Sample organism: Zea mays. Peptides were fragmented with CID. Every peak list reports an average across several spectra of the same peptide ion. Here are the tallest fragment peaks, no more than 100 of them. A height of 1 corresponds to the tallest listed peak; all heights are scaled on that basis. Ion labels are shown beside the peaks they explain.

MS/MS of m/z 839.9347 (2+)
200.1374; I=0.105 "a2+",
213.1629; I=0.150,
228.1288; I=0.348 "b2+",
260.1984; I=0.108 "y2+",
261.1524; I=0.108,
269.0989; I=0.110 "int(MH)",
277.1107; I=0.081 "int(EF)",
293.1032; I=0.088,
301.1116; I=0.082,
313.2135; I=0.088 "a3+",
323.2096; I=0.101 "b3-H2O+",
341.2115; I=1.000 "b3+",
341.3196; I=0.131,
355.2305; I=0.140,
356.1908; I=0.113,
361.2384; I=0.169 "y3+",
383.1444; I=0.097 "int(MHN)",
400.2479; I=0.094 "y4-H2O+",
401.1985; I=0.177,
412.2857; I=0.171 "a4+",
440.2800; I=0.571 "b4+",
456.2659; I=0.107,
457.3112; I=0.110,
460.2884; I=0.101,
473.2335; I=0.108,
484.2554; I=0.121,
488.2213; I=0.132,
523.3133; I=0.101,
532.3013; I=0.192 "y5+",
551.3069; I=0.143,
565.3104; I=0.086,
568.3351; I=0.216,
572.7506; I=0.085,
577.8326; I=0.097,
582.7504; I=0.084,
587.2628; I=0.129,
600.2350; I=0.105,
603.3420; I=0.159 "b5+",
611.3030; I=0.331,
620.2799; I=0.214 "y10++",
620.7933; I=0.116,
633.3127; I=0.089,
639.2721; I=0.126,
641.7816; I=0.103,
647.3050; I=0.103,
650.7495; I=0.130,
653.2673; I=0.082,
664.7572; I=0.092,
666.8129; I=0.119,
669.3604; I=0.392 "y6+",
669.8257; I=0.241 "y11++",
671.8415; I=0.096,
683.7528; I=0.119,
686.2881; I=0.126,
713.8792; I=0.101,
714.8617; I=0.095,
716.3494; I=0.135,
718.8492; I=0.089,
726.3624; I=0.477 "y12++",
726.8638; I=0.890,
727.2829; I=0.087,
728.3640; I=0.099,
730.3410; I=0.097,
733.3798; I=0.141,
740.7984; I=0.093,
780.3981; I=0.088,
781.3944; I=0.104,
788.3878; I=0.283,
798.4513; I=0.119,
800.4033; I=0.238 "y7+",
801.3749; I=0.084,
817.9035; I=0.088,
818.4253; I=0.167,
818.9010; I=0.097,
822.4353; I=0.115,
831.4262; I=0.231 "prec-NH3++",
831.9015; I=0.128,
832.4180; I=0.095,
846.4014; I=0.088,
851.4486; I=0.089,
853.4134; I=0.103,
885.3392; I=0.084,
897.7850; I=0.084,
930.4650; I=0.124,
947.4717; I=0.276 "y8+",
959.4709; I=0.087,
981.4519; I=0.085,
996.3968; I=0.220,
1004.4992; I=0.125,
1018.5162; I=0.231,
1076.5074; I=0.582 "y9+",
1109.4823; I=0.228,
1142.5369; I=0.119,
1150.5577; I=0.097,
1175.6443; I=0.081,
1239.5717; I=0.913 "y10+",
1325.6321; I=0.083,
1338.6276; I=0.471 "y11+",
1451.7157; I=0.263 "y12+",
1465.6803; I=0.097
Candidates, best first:
#1 NILVYEFMHNGTLK, 99%
Molecular formula: C77H119N19O21S | Calculated mass: 1677.8549 Da | Matched intensity: 45% | Order not shown by the fragments: N1-I2, N10-G11, L13-K14